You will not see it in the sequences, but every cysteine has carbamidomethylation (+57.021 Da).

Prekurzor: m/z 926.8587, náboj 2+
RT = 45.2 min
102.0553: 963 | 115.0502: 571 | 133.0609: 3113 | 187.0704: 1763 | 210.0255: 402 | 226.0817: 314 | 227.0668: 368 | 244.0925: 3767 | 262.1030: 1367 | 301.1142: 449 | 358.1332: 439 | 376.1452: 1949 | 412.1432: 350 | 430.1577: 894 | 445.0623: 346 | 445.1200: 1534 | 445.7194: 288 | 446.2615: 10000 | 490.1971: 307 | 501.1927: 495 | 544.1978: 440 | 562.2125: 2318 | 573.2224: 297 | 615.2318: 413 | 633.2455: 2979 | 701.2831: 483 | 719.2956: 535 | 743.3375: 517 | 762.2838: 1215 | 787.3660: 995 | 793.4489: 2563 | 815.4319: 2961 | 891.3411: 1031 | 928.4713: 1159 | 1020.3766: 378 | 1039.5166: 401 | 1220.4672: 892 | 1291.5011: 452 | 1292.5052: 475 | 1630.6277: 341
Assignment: WTSDTQGDEAEAGEGGEN (almost certain, 99%)
Theoretical neutral mass: 1851.7031 Da
Error: -0.1 ppm
Share of listed intensity explained: 54%
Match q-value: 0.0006
Observed mass: 1851.703 Da
Peptide ends: one end was not made by the enzyme
Stretches of unproven order: W1-D4, T5-Q6, G7-D8, G13-E14
Annotated peaks:
102.0553: 963 (imm(E)) | 115.0502: 571 (y1-18) | 133.0609: 3113 (y1) | 187.0704: 1763 (GE internal) | 210.0255: 402 (?) | 226.0817: 314 (?) | 227.0668: 368 (?) | 244.0925: 3767 (y2-18) | 262.1030: 1367 (y2) | 301.1142: 449 (y3-18) | 358.1332: 439 (y4-18) | 376.1452: 1949 (y4) | 412.1432: 350 (?) | 430.1577: 894 (QGDE internal) | 445.0623: 346 (?) | 445.1200: 1534 (?) | 445.7194: 288 (?) | 446.2615: 10000 (?) | 490.1971: 307 (b4) | 501.1927: 495 (?) | 544.1978: 440 (y6-18) | 562.2125: 2318 (y6) | 573.2224: 297 (b5-18) | 615.2318: 413 (y7-18) | 633.2455: 2979 (y7) | 701.2831: 483 (b6-18) | 719.2956: 535 (b6) | 743.3375: 517 (?) | 762.2838: 1215 (y8) | 787.3660: 995 (?) | 793.4489: 2563 (?) | 815.4319: 2961 (?) | 891.3411: 1031 (b8) | 928.4713: 1159 (?) | 1020.3766: 378 (b9) | 1039.5166: 401 (?) | 1220.4672: 892 (b11) | 1291.5011: 452 (b12) | 1292.5052: 475 (b12 isotope) | 1630.6277: 341 (?)

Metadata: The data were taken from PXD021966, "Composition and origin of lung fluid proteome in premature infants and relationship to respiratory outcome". Material from Homo sapiens was analysed. The proteins had been digested by trypsin. The instrument was Q Exactive, and the fragmentation method was HCD.